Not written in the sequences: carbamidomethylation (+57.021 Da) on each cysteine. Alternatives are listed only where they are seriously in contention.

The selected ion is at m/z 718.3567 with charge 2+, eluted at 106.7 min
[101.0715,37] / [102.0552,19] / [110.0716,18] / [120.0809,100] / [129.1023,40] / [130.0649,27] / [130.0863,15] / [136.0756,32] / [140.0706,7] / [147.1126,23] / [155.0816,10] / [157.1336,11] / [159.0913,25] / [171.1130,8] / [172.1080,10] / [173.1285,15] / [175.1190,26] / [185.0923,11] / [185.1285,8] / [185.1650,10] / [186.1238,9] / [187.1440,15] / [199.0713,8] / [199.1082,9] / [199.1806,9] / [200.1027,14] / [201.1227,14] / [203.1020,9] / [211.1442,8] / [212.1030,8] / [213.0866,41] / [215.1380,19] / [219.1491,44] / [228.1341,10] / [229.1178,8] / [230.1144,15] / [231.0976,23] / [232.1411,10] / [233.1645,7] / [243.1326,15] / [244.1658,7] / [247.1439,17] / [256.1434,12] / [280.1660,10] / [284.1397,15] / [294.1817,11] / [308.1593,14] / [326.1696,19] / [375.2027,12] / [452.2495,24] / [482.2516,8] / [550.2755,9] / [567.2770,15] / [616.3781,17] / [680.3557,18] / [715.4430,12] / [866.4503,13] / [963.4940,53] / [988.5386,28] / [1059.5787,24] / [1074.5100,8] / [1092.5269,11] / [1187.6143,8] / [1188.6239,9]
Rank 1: ETIEPWLDGTFK (almost certain)
Calculated mass: 1434.7031 Da | Precursor mass error: -3.0 ppm | Explained intensity: 43% | Order not fixed by the main ion series: E1-T2, G9-T10
Assigned peaks:
[101.0715,37] = ? / [102.0552,19] = a1 / [110.0716,18] = ? / [120.0809,100] = imm F / [129.1023,40] = y1-18 / [130.0649,27] = ? / [130.0863,15] = y1-17 / [136.0756,32] = ? / [140.0706,7] = ? / [147.1126,23] = y1 / [155.0816,10] = ? / [157.1336,11] = ? / [159.0913,25] = imm W / [171.1130,8] = ? / [172.1080,10] = ? / [173.1285,15] = ? / [175.1190,26] = ? / [185.0923,11] = ? / [185.1285,8] = ? / [185.1650,10] = ? / [186.1238,9] = ? / [187.1440,15] = ? / [199.0713,8] = ? / [199.1082,9] = ? / [199.1806,9] = ? / [200.1027,14] = ? / [201.1227,14] = ? / [203.1020,9] = a2 / [211.1442,8] = ? / [212.1030,8] = ? / [213.0866,41] = b2-18 / [215.1380,19] = ? / [219.1491,44] = ? / [228.1341,10] = ? / [229.1178,8] = ? / [230.1144,15] = ? / [231.0976,23] = b2 / [232.1411,10] = ? / [233.1645,7] = ? / [243.1326,15] = ? / [244.1658,7] = ? / [247.1439,17] = ? / [256.1434,12] = ? / [280.1660,10] = ? / [284.1397,15] = ? / [294.1817,11] = y2 / [308.1593,14] = ? / [326.1696,19] = b3-18 / [375.2027,12] = ? / [452.2495,24] = y4 / [482.2516,8] = y8^2 / [550.2755,9] = ? / [567.2770,15] = y5 / [616.3781,17] = ? / [680.3557,18] = y6 / [715.4430,12] = ? / [866.4503,13] = y7 / [963.4940,53] = y8 / [988.5386,28] = ? / [1059.5787,24] = ? / [1074.5100,8] = ? / [1092.5269,11] = y9 / [1187.6143,8] = y10-18 / [1188.6239,9] = y10-18 iso1
Likely co-fragmented peptide: FVQAGSEVSALLGR (2+, m/z 717.39): y1 175.1190, y2 232.1411, b2 247.1439, b3 375.2027, y6 616.3781, y7 715.4430, y10 988.5386, y11 1059.5787

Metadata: Source species: Glycine max. Conditions of this sample: material: leaf; setting: growth chamber, vermiculite; time: 28 days after planting. Proteolysis was carried out with trypsin. These spectra were measured on Q Exactive HF.